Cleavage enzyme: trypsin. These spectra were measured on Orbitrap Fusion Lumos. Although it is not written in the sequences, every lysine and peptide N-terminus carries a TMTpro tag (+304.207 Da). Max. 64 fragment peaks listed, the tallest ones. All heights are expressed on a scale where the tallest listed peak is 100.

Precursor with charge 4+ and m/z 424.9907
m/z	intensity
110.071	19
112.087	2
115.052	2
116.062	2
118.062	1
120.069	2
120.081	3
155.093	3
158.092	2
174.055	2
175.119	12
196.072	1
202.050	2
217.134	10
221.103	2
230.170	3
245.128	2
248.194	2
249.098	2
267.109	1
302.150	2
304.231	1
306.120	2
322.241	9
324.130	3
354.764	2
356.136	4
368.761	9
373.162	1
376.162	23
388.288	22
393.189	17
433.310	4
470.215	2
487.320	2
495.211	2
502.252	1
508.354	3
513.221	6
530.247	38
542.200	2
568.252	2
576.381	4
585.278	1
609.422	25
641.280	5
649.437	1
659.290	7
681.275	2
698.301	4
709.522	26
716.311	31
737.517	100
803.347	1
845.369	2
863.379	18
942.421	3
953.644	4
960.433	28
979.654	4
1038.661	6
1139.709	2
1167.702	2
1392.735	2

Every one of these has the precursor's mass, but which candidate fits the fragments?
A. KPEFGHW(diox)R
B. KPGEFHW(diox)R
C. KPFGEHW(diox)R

C (KPFGEHW(diox)R). In terms of matched b and y ions, the counts are 7 for A, 7 for B and 10 for C.

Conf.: 90%
Labelled peaks: 737.517 [b1] | 530.247 [y3] | 716.311 [y5] | 960.433 [y7] | 709.522 [a1] | 376.162 [y2-NH3] | 110.071 [immonium H] | 863.379 [y6] | 393.189 [y2] | 175.119 [y1] | 217.134 [internal PF-CO] | 659.290 [y4] | 513.221 [y3-NH3] | 1038.661 [b4] | 641.280 [y4-H2O] | 356.136 [internal HW(diox)] | 698.301 [y5-H2O] | 953.644 [a3] | 942.421 [y7-H2O] | 324.130 [internal GEH] | 120.081 [immonium F] | 245.128 [internal PF] | 1167.702 [b5] | 249.098 [internal EH-H2O] | 306.120 [internal GEH-H2O] | 158.092 [y1-NH3] | 542.200 [internal GEHW(diox)] | 1139.709 [a5] | 302.150 [internal PFG] | 845.369 [y6-H2O] | 568.252 [internal PFGEH] | 112.087 [immonium R-NH3] | 267.109 [internal EH]